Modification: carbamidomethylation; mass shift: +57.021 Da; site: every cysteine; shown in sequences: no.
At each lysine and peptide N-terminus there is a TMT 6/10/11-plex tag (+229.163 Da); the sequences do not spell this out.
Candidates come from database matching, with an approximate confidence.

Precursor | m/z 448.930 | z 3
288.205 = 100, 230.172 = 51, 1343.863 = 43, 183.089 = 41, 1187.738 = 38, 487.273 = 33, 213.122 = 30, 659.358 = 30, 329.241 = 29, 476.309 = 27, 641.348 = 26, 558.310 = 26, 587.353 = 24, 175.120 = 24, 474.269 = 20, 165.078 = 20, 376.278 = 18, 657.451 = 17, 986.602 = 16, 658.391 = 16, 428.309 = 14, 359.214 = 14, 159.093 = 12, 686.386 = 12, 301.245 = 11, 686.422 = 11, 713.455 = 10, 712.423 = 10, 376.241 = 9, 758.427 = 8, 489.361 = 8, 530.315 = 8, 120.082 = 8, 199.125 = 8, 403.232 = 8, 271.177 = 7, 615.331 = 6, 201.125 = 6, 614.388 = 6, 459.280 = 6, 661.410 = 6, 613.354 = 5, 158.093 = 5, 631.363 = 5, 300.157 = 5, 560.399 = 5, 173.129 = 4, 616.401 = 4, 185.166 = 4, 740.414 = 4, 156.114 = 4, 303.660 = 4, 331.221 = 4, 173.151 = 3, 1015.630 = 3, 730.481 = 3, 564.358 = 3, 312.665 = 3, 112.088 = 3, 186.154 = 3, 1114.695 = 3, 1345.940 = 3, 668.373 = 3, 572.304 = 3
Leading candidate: EQATVIADIR
Match confidence: highly likely, 90%
Lower-ranked matches: none close
Modified residues: only the fixed ones; Calculated mass: 1343.7612 Da; Cleavages seen: 9 of 9; Taxon: Cupriavidus necator; Neutral mass: 1343.768 Da
Peak labels:
112.09,Imm-R-17
158.09,y1-17
175.12,y1
230.17,cleaved tag
271.18,y2-17
288.21,y2
300.16,IAD internal
331.22,a1
359.21,b1
403.23,y3
459.28,a2
474.27,y4
487.27,b2
530.32,a3
558.31,b3
587.35,y5
631.36,a4
641.35,b4-18
659.36,b4
686.42,y6
740.41,b5-18
758.43,b5

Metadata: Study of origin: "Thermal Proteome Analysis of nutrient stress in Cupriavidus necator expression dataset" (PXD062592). Sample from Cupriavidus necator H16. The study examines how Cupriavidus necator H16 responds to nitrogen limitation, which induces PHA bioplastic production. Cells were grown 48 h in minimal gluconate medium with full or limited ammonium. They were compared by expression proteomics and by TMT-labelled thermal proteome profiling of intact cells across a heat gradient. Protease used: trypsin. Note that the instrument was Q Exactive. Charge deconvolution was applied to those fragments whose charge was readable.